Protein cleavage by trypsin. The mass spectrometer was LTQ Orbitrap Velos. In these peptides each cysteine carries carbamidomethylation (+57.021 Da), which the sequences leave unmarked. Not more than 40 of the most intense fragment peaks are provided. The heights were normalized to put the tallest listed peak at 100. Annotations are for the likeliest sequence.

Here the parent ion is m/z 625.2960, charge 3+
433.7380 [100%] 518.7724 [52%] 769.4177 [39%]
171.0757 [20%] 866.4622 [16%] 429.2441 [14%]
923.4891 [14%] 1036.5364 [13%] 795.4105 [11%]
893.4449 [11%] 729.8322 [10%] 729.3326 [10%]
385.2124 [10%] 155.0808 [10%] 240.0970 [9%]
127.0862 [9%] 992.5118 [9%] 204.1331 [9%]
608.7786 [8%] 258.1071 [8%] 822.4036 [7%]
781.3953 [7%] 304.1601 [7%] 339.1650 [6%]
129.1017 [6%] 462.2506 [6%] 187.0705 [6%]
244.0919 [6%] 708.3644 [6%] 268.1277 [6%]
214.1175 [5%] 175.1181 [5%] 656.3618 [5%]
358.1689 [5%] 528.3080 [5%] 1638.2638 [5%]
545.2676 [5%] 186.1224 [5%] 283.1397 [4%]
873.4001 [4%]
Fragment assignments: y1+ +R (175.1181); y6+ (656.3618); y7+ +P(ox) (769.4177); y7++ (385.2124); y8+ +P (866.4622); y8++ (433.7380); y9+ +G (923.4891); y9++ (462.2506)
Assignment: DGTSGHP(ox)GP(ox)IGPP(ox)GPRGNR (0.35)
Measured neutral mass: 1872.866 Da